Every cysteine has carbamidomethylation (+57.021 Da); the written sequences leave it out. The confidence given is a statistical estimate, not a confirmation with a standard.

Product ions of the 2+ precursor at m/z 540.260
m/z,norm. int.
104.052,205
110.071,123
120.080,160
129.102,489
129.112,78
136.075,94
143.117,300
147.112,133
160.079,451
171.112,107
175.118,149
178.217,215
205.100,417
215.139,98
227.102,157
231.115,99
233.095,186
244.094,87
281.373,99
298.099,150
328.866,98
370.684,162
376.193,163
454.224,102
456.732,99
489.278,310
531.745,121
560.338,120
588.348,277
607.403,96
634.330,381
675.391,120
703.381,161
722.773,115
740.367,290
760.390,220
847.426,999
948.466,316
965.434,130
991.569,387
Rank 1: MTSGDVLSNR
Match probability: 99%
Modified residues: none; Theoretical neutral mass: 1078.5077 Da; Observed mass: 1078.505 Da; Residues the ladder does not order: S8-N9
Labelled peaks: y8 (847.426), a2 (205.100), y9 (948.466), y4 (489.278), y5 (588.348), y7 (760.390), imm(M) (104.052), b2 (233.095), y3 (376.193), y6 (703.381), y1 (175.118), prec-17^2 (531.745), imm(R) (129.112)

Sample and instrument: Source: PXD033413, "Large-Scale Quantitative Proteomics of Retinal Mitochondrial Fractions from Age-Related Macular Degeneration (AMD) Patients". The biological source of the sample is Homo sapiens. Conditions of this sample: material: retinal pigment epithelium, organelle-enriched fraction; clinical group: early AMD (Minnesota Grading System stage 2). Peptides were produced with trypsin as the protease. Instrument of acquisition: Orbitrap Fusion Lumos.